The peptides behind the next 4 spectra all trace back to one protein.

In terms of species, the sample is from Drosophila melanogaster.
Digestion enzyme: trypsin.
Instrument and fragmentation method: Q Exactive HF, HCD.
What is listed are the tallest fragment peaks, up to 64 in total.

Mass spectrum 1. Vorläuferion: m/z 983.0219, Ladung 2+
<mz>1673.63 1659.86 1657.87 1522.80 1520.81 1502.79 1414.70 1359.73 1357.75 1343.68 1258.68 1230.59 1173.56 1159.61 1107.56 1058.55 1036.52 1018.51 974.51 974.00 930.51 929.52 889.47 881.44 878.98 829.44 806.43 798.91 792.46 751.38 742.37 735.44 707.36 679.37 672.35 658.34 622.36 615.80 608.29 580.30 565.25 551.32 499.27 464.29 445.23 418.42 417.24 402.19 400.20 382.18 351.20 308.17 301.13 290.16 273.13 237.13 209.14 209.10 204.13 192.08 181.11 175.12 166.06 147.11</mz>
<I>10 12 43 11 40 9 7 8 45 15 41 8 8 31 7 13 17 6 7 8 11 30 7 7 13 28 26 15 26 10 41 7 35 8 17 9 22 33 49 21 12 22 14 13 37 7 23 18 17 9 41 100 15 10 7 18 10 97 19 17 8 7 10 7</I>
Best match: AHVHYVVTEHGIASLFGK [99%]
Fragment annotation: y1 147.11, a2 181.11, y2 204.13, b2 209.10, internal HV-CO 209.14, internal HV 237.13, internal HY-CO 273.13, b3-H2O 290.16, internal HY 301.13, b3 308.17, y3 351.20, internal VHY 400.20, a4 417.24, b4 445.23, y4 464.29, internal VHYV 499.27, y5 551.32, a5 580.30, b5 608.29, b11++ 615.80, y6 622.36, b12++ 672.35, a6 679.37, b6 707.36, y7 735.44, b14-H2O++ 742.37, b14++ 751.38, y8 792.46, b15-H2O++ 798.91, b7 806.43, y15++ 829.44, y16++ 878.98, b8-H2O 889.47, y9 929.52, precursor-NH3++ 974.51, b9-H2O 1018.51, b9 1036.52, y10 1058.55, y11 1159.61, b11 1230.59, y12 1258.68, b12 1343.68, y13 1357.75, y14-H2O 1502.79, y14 1520.81, y15 1657.87

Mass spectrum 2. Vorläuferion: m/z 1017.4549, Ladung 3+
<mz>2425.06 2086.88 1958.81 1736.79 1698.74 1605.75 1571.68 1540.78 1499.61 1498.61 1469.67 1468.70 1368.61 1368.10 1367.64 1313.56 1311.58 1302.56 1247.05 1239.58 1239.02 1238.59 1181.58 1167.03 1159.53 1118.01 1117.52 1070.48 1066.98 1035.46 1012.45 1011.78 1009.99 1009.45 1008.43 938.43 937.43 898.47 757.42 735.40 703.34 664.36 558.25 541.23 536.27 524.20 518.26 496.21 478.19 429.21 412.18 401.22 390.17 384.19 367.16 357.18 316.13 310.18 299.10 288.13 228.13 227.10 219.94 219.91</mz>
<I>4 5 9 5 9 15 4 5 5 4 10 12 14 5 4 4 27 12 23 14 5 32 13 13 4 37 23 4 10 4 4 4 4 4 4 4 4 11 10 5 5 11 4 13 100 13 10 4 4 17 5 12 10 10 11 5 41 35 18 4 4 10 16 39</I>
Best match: SNNLEC(cam)VTVC(cam)HMHTEGPGEYAKPEYK [99%]
Fragment annotation: internal PE 227.10, internal NL 228.13, a3 288.13, b3-NH3 299.10, y2 310.18, b3 316.13, internal NLE 357.18, internal PEY 390.17, a4 401.22, b4-NH3 412.18, b4 429.21, y4-H2O 518.26, y4 536.27, b5-NH3 541.23, b5 558.25, y5 664.36, y6 735.40, y7 898.47, y16++ 937.43, y17-H2O++ 1008.43, precursor-NH3+++ 1011.78, y18++ 1066.98, y20++ 1167.03, y10 1181.58, y11 1238.59, y21++ 1247.05, y22-H2O++ 1302.56, y22++ 1311.58, y12 1367.64, y23++ 1368.10, y13 1468.70, y14 1605.75, y15 1736.79

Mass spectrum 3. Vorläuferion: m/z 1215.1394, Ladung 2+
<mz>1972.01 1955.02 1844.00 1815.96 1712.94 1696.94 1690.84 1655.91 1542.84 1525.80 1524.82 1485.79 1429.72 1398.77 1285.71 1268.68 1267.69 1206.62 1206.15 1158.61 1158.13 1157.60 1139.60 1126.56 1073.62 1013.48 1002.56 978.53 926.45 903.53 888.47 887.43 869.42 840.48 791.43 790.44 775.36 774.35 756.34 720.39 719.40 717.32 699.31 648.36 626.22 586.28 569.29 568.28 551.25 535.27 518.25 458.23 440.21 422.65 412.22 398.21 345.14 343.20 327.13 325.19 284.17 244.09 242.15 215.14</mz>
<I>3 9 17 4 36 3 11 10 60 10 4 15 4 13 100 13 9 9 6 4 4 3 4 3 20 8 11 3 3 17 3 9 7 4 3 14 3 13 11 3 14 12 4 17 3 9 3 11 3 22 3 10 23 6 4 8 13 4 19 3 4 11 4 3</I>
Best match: DGATLQMGIGSIPDAVLAALHNHK [99%]
Fragment annotation: internal TL 215.14, internal LQ 242.15, b3 244.09, y2 284.17, internal TLQ-H2O 325.19, b4-H2O 327.13, internal TLQ 343.20, b4 345.14, y3 398.21, b5-H2O 440.21, b5 458.23, y4-NH3 518.25, y4 535.27, b6-H2O 568.28, b6 586.28, y5 648.36, b7-H2O 699.31, b7 717.32, y6 719.40, b8-H2O 756.34, b8 774.35, y7 790.44, b9-H2O 869.42, b9 887.43, y8 903.53, b10-H2O 926.45, b11-H2O 1013.48, y10 1073.62, b12-H2O 1126.56, y23++ 1157.60, precursor-H2O++ 1206.15, precursor-NH3++ 1206.62, y12-H2O 1267.69, y12-NH3 1268.68, y12 1285.71, y13 1398.77, y15-H2O 1524.82, y15-NH3 1525.80, y15 1542.84, y16 1655.91, y17 1712.94, y18 1844.00, y19-NH3 1955.02, y19 1972.01

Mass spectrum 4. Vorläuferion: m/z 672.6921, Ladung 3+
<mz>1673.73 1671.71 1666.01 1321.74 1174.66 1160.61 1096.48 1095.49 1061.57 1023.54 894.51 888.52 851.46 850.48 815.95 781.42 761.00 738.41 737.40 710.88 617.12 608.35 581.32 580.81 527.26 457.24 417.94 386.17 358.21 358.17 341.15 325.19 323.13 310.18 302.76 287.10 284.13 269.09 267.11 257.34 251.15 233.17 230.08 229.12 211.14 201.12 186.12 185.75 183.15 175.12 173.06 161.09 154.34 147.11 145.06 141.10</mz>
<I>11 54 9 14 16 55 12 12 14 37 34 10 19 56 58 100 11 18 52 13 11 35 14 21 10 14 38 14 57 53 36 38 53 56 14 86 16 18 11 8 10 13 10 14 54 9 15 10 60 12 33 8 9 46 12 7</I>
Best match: GDNVPIFLHEIPNLFYK [99%]
Fragment annotation: a2 145.06, y1 147.11, b2 173.06, b3-H2O 269.09, b3 287.10, y2 310.18, internal IPN 325.19, a4 358.17, internal PIF 358.21, b4 386.17, y3 457.24, internal FLHE 527.26, y9++ 580.81, internal PIFLH 608.35, y11++ 710.88, internal PIFLHE 737.40, y6 781.42, y13++ 815.95, y7 894.51, y8 1023.54, y9 1160.61

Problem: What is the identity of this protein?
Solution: GM14349p (anon-WO0153538.36, Q9VAC1).

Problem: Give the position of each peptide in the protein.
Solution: SNNLECVTVCHMHTEGPGEYAKPEYK (86-111), GDNVPIFLHEIPNLFYK (134-150), DGATLQMGIGSIPDAVLAALHNHK (248-271), AHVHYVVTEHGIASLFGK (424-441).

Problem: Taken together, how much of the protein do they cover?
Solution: 85 of 477 residues, which is 18%.